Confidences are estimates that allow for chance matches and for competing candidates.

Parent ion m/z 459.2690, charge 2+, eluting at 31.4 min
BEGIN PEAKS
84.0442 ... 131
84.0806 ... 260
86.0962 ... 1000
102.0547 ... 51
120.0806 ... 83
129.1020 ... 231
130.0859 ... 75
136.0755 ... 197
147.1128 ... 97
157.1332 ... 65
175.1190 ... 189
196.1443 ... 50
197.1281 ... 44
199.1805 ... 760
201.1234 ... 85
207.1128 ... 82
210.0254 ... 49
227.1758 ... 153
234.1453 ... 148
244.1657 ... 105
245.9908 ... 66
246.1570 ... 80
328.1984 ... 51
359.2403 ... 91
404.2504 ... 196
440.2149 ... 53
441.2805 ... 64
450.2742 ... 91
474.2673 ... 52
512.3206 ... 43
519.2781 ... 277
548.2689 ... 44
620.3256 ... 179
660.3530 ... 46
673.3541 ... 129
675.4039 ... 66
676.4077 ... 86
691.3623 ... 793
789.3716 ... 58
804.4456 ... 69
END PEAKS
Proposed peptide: LIATN[+0.9840]GLSK
Estimated confidence: 0.99
Modified residues: deamidation on N5 | Molecular formula: C40H72N10O14 | Error: +0.5 ppm | Matched intensity: 70% | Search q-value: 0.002 | Protein match: Sodium-dependent phosphate transport protein 1 (KIW84_054562, A0A9D5AK93) | Protein's organism: Pisum sativum | Measured neutral mass: 916.523 Da
Marked peaks: 147.1128 [y1]; 234.1453 [y2]; 404.2504 [y4]; 519.2781 [y5]; 620.3256 [y6]; 691.3623 [y7]; 804.4456 [y8]; 227.1758 [b2]; 129.1020 [y1-H2O]; 130.0859 [y1-NH3]; 673.3541 [y7-H2O]; 199.1805 [a2]; 201.1234 [int LS]; 84.0806 [immonium K-NH3]; 86.0962 [immonium L/I]

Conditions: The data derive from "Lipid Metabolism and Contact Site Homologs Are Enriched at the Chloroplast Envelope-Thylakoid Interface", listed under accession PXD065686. Organism(s): Lathyrus oleraceus. Recorded for this sample: material: chloroplast membrane fraction; extract: sucrose gradient membrane fraction, in-gel tryptic digest. Digestion enzyme: trypsin. What were the spectra measured on? Orbitrap Eclipse.